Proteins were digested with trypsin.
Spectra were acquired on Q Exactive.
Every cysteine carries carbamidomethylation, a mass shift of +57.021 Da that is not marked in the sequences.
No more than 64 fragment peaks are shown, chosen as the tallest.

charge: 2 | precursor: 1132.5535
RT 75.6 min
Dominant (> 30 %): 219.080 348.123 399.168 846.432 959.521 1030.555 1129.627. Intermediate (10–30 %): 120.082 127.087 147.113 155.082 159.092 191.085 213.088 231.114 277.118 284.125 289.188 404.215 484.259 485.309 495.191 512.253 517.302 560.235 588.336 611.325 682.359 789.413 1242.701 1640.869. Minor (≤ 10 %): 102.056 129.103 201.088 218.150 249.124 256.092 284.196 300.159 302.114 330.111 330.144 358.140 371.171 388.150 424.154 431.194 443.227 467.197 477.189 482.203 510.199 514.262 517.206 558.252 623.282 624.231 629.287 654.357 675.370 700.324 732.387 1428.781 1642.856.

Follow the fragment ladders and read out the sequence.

Given a precursor m/z of 1132.5535 and a charge of 2+, the neutral mass equals 2263.092 Da.

y ions, from the C-terminus, starting at water plus a proton (19.018):
y1 147.113: +128.095 = K
y2 218.150: +71.037 = A
y3 289.188: +71.038 = A
y4 404.215: +115.027 = D
y5 517.302: +113.087 = L/I
y6 588.336: +71.034 = A
y7 675.370: +87.034 = S
y8 732.387: +57.017 = G
y9 789.413: +57.026 = G
y10 846.432: +57.019 = G
y11 959.521: +113.089 = L/I
y12 1030.555: +71.034 = A
y13 1129.627: +99.072 = V
y14 1242.701: +113.074 = L/I
y15 1428.781: +186.080 = W
y17 1640.869: +212.088 = a gap that could be D + P
Taking the last y ion from MH+ leaves 623.23 = a gap of unknown composition

Here is the b series, read from the N-terminus and starting from a proton (1.007):
b2 219.080: +218.073 = a gap that could be A + M(+15.99), or M + S
b3 348.123: +129.043 = E
b4 495.191: +147.068 = F
b5 624.231: +129.040 = E

Result: [218.073 Da]EFE[212.088 Da]WLVALGGGSALDAAK, incomplete where a mass is shown. L stands for leucine or isoleucine, which have the same mass.

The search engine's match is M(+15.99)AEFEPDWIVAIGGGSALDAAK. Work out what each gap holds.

- M(+15.99)A: calculated 218.073, observed 218.073
- PD: calculated 212.080, observed 212.088
Peptide mass: 2263.083 Da (calculated).

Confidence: firm
Peak identities:
* 102.056 = Imm-E
* 120.082 = Imm-F
* 129.103 = y1-H2O
* 147.113 = y1
* 155.082 = b2-CH4SO
* 159.092 = Imm-W
* 191.085 = a2
* 201.088 = int AE
* 213.088 = int PD
* 218.150 = y2
* 219.080 = b2
* 249.124 = int EF-CO
* 277.118 = int EF
* 284.125 = b3-CH4SO
* 284.196 = int IVA
* 289.188 = y3
* 300.159 = int ALD
* 302.114 = int DW
* 330.111 = b3-H2O
* 348.123 = b3
* 399.168 = int PDW
* 404.215 = y4
* 431.194 = b4-CH4SO
* 467.197 = a4
* 495.191 = b4
* 512.253 = int PDWI
* 517.302 = y5
* 560.235 = b5-CH4SO
* 588.336 = y6
* 624.231 = b5
* 675.370 = y7
* 682.359 = int PDWIVA
* 732.387 = y8
* 789.413 = y9
* 846.432 = y10
* 959.521 = y11
* 1030.555 = y12
* 1129.627 = y13
* 1242.701 = y14
* 1428.781 = y15
* 1640.869 = y17